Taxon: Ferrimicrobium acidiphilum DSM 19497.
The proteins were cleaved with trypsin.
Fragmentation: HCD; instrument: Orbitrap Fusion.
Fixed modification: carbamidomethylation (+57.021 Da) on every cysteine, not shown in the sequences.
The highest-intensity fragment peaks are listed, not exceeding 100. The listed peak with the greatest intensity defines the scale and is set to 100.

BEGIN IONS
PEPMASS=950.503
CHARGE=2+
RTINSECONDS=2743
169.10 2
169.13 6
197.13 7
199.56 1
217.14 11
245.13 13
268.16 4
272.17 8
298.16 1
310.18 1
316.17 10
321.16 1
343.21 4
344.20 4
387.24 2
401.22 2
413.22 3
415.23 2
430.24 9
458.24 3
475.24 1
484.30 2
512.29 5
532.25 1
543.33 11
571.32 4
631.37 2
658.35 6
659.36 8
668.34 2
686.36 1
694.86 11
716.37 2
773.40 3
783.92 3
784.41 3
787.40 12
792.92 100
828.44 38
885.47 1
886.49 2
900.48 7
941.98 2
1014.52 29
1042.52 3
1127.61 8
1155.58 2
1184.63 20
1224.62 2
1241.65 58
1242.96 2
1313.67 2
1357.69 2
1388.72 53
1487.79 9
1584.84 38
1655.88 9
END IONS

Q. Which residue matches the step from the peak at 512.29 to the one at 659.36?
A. The observed gap, 147.07, agrees with the residue mass of phenylalanine (F), 147.07.

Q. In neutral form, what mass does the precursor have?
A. 1898.991 Da; that is (m/z − 1.00728) times 2.

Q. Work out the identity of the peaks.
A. y2 = 272.17, y3 = 343.21, y4 = 430.24, y5 = 543.33, y6 = 658.35, y7 = 787.40, y8 = 900.48, y9 = 1014.52, y10 = 1127.61, y11 = 1184.63, y12 = 1241.65, y13 = 1388.72, y13++ = 694.86, y14 = 1487.79, y15 = 1584.84, y15++ = 792.92, y16 = 1655.88, y16++ = 828.44, b2 = 245.13, b3 = 316.17, b4 = 413.22, b5 = 512.29, b6 = 659.36, b8 = 773.40, b9 = 886.49, b13 = 1357.69, y12-NH3 = 1224.62, y15-H2O++ = 783.92, y15-NH3++ = 784.41, b3-H2O = 298.16, a2 = 217.14, a5 = 484.30, a6 = 631.37, prec-NH3++ = 941.98, int(AP) = 169.10, int(PV-CO) = 169.13, int(PV) = 197.13, int(APV) = 268.16, int(PVF) = 344.20, int(PVFG) = 401.22, int(APVF) = 415.23, int(PVFGG) = 458.24, int(PVFGGI) = 571.32

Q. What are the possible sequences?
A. MIAPVFGGINLEDISAPR
How sure: 99%
Not ruled out: none found

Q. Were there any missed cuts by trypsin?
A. It has none.

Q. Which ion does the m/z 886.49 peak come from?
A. The peak at m/z 886.49 is the ion b9, which here means the first 9 residues (MIAPVFGGI), charge 1+.

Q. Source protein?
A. NAD-dependent malic enzyme (FEAC_08740, A0A0D8FVY8), residues 198 to 215.

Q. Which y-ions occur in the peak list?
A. y2, y3, y4, y5, y6, y7, y8, y9, y10, y11, y12, y13, y14, y15 and y16.